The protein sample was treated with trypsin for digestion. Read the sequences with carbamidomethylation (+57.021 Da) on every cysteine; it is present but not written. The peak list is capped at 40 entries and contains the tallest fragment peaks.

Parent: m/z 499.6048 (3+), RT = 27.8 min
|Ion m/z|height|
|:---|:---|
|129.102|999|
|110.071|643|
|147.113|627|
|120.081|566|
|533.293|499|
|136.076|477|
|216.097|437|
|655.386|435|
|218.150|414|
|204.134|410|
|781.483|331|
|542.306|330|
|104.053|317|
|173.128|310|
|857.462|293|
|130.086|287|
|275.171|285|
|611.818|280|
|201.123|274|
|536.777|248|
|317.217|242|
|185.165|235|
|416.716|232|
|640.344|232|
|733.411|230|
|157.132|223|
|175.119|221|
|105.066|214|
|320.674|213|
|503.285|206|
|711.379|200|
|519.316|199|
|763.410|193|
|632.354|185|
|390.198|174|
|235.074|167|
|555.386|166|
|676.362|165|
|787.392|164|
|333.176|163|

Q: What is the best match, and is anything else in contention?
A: TRNIGIMAHIDAGK
Confidence: secure

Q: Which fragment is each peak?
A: 104.053 is immonium M, 110.071 is immonium H, 129.102 is y1-H2O, 130.086 is y1-NH3, 147.113 is y1, 204.134 is y2, 275.171 is y3, 320.674 is y6^2+, 390.198 is y4, 503.285 is y5, 542.306 is b5, 611.818 is b11^2+, 640.344 is y6, 655.386 is b6, 711.379 is y7, 857.462 is b8

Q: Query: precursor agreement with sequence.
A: Theoretical m/z = 499.6049, thus error = -0.2 ppm.